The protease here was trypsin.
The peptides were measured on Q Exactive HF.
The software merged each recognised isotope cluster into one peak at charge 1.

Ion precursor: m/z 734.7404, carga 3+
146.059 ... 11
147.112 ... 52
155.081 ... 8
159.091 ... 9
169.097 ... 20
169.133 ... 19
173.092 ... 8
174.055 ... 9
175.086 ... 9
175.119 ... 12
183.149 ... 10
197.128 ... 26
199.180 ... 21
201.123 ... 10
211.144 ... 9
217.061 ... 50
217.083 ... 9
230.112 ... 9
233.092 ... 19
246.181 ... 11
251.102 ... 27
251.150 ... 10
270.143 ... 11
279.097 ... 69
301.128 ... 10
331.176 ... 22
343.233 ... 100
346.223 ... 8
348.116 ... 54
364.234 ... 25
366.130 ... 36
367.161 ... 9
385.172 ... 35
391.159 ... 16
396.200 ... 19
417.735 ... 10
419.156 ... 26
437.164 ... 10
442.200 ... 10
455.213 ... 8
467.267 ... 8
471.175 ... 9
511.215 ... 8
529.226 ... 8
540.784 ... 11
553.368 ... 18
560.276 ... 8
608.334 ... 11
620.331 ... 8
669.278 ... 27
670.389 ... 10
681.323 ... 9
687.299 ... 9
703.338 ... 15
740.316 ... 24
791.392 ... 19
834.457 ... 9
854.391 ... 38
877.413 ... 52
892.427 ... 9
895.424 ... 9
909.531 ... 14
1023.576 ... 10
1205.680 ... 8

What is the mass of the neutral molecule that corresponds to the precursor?
The value is 2201.199 Da, the product of (m/z − 1.00728) and 3.

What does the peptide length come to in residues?
20 residues.

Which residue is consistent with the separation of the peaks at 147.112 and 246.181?
Gap: 99.069 | Match: valine (V) | Residue mass: 99.068

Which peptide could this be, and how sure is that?
LLHYLGHVM(ox)VNGPTTPIPVK (0.99)

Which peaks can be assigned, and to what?
147.112 y1
199.180 a2
246.181 y2
343.233 y3
346.223 b3-H2O
364.234 b3
417.735 b7++
467.267 b8++
540.784 b9++
553.368 y5
834.457 b7
909.531 y9
1023.576 y10
1205.680 y12-CH4SO

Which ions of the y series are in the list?
y1, y2, y3, y5, y9 and y10.

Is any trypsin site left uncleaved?
Missed cleavages: none.